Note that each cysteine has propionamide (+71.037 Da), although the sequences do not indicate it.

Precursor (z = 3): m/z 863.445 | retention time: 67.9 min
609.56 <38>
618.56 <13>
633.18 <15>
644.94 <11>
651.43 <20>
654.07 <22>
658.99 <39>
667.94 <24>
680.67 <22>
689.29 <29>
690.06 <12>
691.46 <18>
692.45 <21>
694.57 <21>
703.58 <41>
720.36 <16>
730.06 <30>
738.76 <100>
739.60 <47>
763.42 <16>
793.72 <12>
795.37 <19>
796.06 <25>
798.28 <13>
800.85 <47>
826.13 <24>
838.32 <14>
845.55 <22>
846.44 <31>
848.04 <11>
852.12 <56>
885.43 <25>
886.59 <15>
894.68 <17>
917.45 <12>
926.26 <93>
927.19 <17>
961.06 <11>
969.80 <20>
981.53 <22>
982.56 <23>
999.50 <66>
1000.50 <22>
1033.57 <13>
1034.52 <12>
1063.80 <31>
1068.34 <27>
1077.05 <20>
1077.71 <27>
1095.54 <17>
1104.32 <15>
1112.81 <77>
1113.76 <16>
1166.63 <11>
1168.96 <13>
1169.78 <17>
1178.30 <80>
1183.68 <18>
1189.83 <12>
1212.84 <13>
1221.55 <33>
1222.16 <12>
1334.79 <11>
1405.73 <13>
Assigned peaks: y6 at 651.43, y8 at 885.43, y9 at 999.50, y11 at 1183.68, b12++ at 618.56, b13 at 1334.79, b13++ at 667.94, b14 at 1405.73, b14++ at 703.58, b18++ at 926.26, b19++ at 969.80, b23++ at 1178.30, b24++ at 1221.55, y9-H2O at 981.53, y9-NH3 at 982.56, y11-NH3 at 1166.63, b12-H2O++ at 609.56, b13-H2O++ at 658.99, b21-H2O++ at 1068.34, y7 or b15++ at 738.76, y10 or b22++ at 1112.81, y8 isotope at 886.59, y9 isotope at 1000.50
Match: VLASGNLEHNVTVAALNFSSQAMSK (confidence 0.90)
Monoisotopic mass: 2587.3064 Da | Matched intensity: 50% | Precursor neutral mass: 2587.313 Da

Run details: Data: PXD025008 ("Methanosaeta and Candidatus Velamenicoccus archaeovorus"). Sample details: run type: fraction series; organism: Methanosaeta and Candidatus Velamenicoccus archaeovorus (enrichment culture); material: cells; medium: methanogenic medium with limonene as carbon source; fraction: gel slice 10. Proteins were proteolysed with trypsin. Instrument: LTQ Orbitrap Velos; fragmentation: CID. Low-resolution MS/MS; allow 0.5 m/z on fragment masses.